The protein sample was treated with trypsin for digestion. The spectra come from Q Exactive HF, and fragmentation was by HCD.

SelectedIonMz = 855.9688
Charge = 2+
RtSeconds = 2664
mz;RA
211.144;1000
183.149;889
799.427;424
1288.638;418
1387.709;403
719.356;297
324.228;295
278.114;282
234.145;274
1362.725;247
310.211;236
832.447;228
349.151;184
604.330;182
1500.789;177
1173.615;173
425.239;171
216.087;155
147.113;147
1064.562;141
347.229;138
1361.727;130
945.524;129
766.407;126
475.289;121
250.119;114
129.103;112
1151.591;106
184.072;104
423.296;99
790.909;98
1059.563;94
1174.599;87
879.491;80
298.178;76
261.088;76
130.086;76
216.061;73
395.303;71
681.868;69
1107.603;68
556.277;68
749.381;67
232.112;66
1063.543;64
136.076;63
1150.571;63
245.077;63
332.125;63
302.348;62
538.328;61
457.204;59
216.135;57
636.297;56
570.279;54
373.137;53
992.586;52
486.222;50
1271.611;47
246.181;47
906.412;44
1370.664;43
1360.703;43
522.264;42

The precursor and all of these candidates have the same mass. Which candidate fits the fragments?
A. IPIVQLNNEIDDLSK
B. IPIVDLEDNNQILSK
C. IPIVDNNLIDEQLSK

Candidate C: IPIVDNNLIDEQLSK. For the b and y ions, the match counts are 10 for A, 12 for B and 22 for C.

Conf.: near certain
Fragment matches: y_1-H2O at 129.103, y_1-NH3 at 130.086, y_1 at 147.113, a_2 at 183.149, b_2 at 211.144, y_2-H2O at 216.135, y_2 at 234.145, int(DE) at 245.077, int(PIV) at 310.211, b_3 at 324.228, y_3 at 347.229, int(DEQ) at 373.137, a_4 at 395.303, b_4 at 423.296, int(PIVD) at 425.239, int(DNNL) at 457.204, y_4 at 475.289, int(IDEQ) at 486.222, b_5 at 538.328, y_5 at 604.330, y_6 at 719.356, b_7-NH3 at 749.381, b_7 at 766.407, y_14-NH3++ at 790.909, y_14++ at 799.427, y_7 at 832.447, b_8 at 879.491, y_8 at 945.524, b_9 at 992.586, y_9 at 1059.563, b_10 at 1107.603, y_10 at 1173.615, y_11-NH3 at 1271.611, y_11 at 1288.638, y_12 at 1387.709, y_13 at 1500.789